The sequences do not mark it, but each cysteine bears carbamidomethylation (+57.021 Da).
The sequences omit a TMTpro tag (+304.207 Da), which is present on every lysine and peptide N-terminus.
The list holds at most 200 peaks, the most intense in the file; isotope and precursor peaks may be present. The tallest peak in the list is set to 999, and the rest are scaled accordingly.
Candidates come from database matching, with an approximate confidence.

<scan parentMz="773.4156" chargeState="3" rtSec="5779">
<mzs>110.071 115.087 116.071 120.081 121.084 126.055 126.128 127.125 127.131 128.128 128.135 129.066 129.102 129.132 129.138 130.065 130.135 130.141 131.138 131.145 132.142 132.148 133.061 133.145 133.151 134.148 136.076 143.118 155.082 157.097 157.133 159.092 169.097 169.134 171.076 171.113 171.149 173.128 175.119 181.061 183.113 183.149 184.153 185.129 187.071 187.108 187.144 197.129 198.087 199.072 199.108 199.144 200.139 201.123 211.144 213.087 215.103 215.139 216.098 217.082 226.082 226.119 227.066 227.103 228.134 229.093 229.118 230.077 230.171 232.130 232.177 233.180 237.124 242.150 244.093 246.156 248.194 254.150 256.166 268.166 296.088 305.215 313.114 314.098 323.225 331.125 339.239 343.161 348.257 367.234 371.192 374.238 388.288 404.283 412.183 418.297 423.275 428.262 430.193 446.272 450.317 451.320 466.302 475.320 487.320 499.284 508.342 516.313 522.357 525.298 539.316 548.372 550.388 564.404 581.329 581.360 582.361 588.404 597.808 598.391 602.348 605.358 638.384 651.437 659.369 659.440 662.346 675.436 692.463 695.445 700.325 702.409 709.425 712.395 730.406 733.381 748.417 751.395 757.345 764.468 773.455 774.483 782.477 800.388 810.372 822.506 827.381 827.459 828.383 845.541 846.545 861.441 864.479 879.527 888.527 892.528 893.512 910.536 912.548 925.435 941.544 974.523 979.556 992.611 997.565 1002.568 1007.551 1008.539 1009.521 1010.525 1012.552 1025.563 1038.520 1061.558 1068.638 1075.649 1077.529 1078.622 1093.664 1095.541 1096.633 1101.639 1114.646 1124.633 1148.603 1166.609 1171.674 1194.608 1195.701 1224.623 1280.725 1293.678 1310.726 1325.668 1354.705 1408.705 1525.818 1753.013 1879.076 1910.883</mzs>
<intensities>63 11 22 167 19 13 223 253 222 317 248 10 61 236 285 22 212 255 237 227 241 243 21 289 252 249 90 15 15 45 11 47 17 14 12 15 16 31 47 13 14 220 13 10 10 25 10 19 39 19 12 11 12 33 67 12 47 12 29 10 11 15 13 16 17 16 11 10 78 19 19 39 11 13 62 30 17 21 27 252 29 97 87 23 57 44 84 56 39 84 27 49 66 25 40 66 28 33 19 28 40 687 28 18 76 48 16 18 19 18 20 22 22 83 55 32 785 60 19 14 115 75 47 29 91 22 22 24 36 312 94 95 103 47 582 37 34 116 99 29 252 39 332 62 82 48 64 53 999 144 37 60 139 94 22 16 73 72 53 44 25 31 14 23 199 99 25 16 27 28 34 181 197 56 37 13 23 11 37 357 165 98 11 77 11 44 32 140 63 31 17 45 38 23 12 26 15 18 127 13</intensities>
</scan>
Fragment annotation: 126.128 is tag reporter, 127.125 is tag reporter, 127.131 is tag reporter, 128.128 is tag reporter, 128.135 is tag reporter, 129.066 is internal GA, 129.102 is internal GV-CO, 129.132 is tag reporter, 129.138 is tag reporter, 130.135 is tag reporter, 130.141 is tag reporter, 131.138 is tag reporter, 131.145 is tag reporter, 132.142 is tag reporter, 132.148 is tag reporter, 133.145 is tag reporter, 133.151 is tag reporter, 134.148 is tag reporter, 143.118 is internal IG-CO, 157.097 is internal GV, 169.097 is internal AP, 171.113 is internal IG, 171.149 is internal VV-CO, 173.128 is internal SL-CO, 183.113 is internal SL-H2O, 183.149 is internal PI-CO, 184.153 is internal PI-CO M+1, 187.108 is internal VD-CO, 198.087 is internal QS-H2O, 199.144 is internal VV, 201.123 is internal SL, 211.144 is internal PI, 215.103 is internal VD, 216.098 is internal QS, 226.119 is internal GAP, 229.118 is internal LD, 244.093 is internal DQ, 256.166 is internal GVV, 268.166 is internal PIG, 305.215 is cleaved tag, 313.114 is internal DQS-H2O, 331.125 is internal DQS, 343.161 is internal VDQ, 367.234 is internal PIGV, 371.192 is internal GVVD, 430.193 is internal VDQS, 451.320 is y1, 466.302 is internal PIGVV, 487.320 is b2-H3PO4, 581.329 is internal PIGVVD, 582.361 is y2, 602.348 is b3-H3PO4, 659.369 is b4-H3PO4, 695.445 is y3, 700.325 is b3, 730.406 is b5-H3PO4, 757.345 is b4, 764.468 is y4-H2O, 782.477 is y4, 800.388 is a5, 810.372 is b5-H2O, 827.459 is b6-H3PO4, 828.383 is b5, 892.528 is y5-H2O, 893.512 is y5-NH3, 910.536 is y5, 925.435 is b6, 997.565 is b8-H3PO4, 1007.551 is y6-H2O, 1008.539 is y6-NH3, 1010.525 is a7, 1025.563 is y6, 1038.520 is b7, 1077.529 is b8-H2O, 1095.541 is b8, 1096.633 is b9-H3PO4, 1124.633 is y7, 1166.609 is a9, 1194.608 is b9, 1195.701 is b10-H3PO4, 1280.725 is y9, 1293.678 is b10, 1310.726 is b11-H3PO4, 1408.705 is b11, 1525.818 is b13-H3PO4
Assignment: S[+79.9663]LDGAPIGVVDQSLMK
Chance of being right: 98%
Modified residues: phosphorylation on S1
Calculated monoisotopic mass: 2317.2250 Da
Matched intensity: 73%
Bond coverage: 13 of 15
Organism: Rattus norvegicus
Residues the ladder does not order: S1-D3

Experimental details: Organism: Rattus norvegicus. Sample conditions: material: hippocampus; time: young adult (8 weeks old at start); tmt mix: ethanol gavage and water gavage rats; fraction: 19. Proteins were digested with trypsin. Instrument for these spectra: Q Exactive HF.